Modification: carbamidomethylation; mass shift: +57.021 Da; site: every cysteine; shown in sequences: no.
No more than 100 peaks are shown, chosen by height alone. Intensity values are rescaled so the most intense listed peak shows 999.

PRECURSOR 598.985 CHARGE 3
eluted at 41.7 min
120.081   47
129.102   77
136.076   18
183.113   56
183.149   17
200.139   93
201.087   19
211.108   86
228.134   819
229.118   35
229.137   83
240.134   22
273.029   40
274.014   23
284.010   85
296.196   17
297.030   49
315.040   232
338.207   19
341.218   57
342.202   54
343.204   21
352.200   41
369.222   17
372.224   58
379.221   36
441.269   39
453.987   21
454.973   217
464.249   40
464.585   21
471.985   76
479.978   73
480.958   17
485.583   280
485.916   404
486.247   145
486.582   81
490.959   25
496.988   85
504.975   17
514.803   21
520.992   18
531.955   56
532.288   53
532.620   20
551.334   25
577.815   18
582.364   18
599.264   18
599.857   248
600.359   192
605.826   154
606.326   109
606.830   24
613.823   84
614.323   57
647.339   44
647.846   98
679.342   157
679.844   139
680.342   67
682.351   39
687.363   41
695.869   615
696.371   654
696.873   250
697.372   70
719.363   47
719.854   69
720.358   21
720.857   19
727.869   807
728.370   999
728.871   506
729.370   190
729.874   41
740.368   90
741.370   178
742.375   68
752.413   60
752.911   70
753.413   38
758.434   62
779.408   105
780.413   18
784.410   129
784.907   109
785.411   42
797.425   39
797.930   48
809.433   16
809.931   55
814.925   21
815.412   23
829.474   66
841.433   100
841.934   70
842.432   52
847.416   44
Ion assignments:
mz,ion
369.222,y3
779.408,y8
605.826,y12++
679.342,y13++
727.869,y14++
485.583,y14+++
784.410,y15++
841.433,y16++
228.134,b2
341.218,b3
352.200,y3-NH3
647.339,y13-CH4SO++
695.869,y14-CH4SO++
719.363,y14-NH3++
752.413,y15-CH4SO++
809.433,y16-CH4SO++
211.108,b2-NH3
200.139,a2
120.081,imm(F)
229.137,b2 isotope
485.916,y14+++ isotope
486.247,y14+++ 2nd isotope
486.582,y14+++ 3rd isotope
606.326,y12++ isotope
606.830,y12++ 2nd isotope
679.844,y13++ isotope
680.342,y13++ 2nd isotope
696.371,y14-CH4SO++ isotope
696.873,y14-CH4SO++ 2nd isotope
697.372,y14-CH4SO++ 3rd isotope
728.370,y14++ isotope
728.871,y14++ 2nd isotope
729.370,y14++ 3rd isotope
752.911,y15-CH4SO++ isotope
753.413,y15-CH4SO++ 2nd isotope
780.413,y8 isotope
784.907,y15++ isotope
785.411,y15++ 2nd isotope
841.934,y16++ isotope
842.432,y16++ 2nd isotope
Potential peptides:
- INIPM[Oxidation]GAFRPGAGQPPR	very high, 99%
PTMs: oxidation on M5
Monoisotopic mass: 1793.9359 Da
Bonds covered: 7 of 16
From protein: Small muscular protein (SMPX, Q9UHP9)
Position in protein: 18-34
Protein's organism: Homo sapiens
Observed mass: 1793.933 Da

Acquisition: The sample was prepared from Homo sapiens. Fragmentation was done with HCD.